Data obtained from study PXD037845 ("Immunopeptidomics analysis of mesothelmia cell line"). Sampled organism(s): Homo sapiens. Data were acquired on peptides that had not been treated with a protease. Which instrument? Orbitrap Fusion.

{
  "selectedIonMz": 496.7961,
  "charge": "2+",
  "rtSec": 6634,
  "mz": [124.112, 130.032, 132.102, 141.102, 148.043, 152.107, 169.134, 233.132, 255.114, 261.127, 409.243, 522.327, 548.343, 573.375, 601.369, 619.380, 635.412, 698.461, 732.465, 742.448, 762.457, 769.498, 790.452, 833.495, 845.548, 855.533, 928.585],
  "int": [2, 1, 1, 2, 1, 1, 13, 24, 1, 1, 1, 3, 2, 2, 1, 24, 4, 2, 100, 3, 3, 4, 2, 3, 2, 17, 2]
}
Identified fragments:
| m/z | ion |
|---|---|
| 132.102 | y1+ +L |
| 548.343 | y5+ |
| 619.380 | y6+ +A |
| 732.465 | y7+ +L |
| 845.548 | y8+ +I |
| 261.127 | b2+ +M[Oxidation]I |
| 233.132 | a2+ |
Assignment: M[Oxidation]ILALGVFL [moderate, 65%] / M[Oxidation]ILFNLLI [very low, 25%] / M[Oxidation]IALGVIFL [very low, 5%]